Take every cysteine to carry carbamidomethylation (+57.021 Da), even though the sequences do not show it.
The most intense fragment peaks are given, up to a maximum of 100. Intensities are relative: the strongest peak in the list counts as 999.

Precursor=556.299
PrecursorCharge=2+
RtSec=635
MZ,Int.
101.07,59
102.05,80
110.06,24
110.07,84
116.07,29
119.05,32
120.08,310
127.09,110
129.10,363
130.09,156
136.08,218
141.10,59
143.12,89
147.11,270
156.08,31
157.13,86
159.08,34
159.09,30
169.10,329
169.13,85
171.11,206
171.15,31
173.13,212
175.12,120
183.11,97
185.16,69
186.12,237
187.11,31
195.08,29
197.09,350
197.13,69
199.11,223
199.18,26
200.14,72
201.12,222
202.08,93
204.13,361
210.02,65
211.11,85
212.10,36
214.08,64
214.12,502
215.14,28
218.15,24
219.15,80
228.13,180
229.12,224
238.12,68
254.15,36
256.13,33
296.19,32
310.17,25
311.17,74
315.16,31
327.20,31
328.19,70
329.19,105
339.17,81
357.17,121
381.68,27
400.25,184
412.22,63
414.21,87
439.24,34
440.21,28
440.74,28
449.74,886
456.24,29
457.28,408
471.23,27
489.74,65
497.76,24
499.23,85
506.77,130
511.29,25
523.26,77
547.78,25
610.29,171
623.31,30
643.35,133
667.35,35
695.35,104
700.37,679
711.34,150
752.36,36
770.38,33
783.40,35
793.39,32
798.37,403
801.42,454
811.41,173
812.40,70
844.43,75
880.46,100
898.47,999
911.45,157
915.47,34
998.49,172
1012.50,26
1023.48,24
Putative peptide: VNPTGWGPVGK
Confidence in the match: secure
Modified residues: none | Chemical formula: C51H78N14O14 | Calculated monoisotopic mass: 1110.5822 Da | Cleavages seen: 9 of 10 | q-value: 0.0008 | Taxon: Dictyostelium discoideum
Fragment ions: {"147.11": "y1", "204.13": "y2", "400.25": "y4", "457.28": "y5", "643.35": "y6", "700.37": "y7", "801.42": "y8", "898.47": "y9", "449.74": "y9^2+", "1012.50": "y10", "506.77": "y10^2+", "214.12": "b2", "311.17": "b3", "412.22": "b4", "129.10": "y1-H2O", "130.09": "y1-NH3", "187.11": "y2-NH3", "783.40": "y8-H2O", "880.46": "y9-H2O", "440.74": "y9-H2O^2+", "497.76": "y10-H2O^2+", "197.09": "b2-NH3", "186.12": "a2", "547.78": "p-NH3^2+", "159.08": "internal TG", "169.13": "internal PV-CO", "171.11": "internal PT-CO", "197.13": "internal PV", "199.11": "internal PT", "212.10": "internal NP", "238.12": "internal PTG-H2O", "254.15": "internal GPV", "256.13": "internal PTG", "499.23": "internal PTGWG", "159.09": "imm. W"}
Likely interfering peptide: ISISTSGGSFR (2+, m/z 556.29): y1 175.12, b2 201.12, y5 523.26, y6 610.29, y7 711.34, y8 798.37, y9 911.45, y10 998.49

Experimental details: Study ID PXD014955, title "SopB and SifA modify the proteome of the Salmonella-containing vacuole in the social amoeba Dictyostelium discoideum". The study's record names Dictyostelium discoideum and Salmonella enterica subsp. enterica serovar Typhimurium str. 14028S. Sample conditions: fraction: gel slice 5. The protease used was trypsin. Acquisition details: instrument Q Exactive, fragmentation HCD.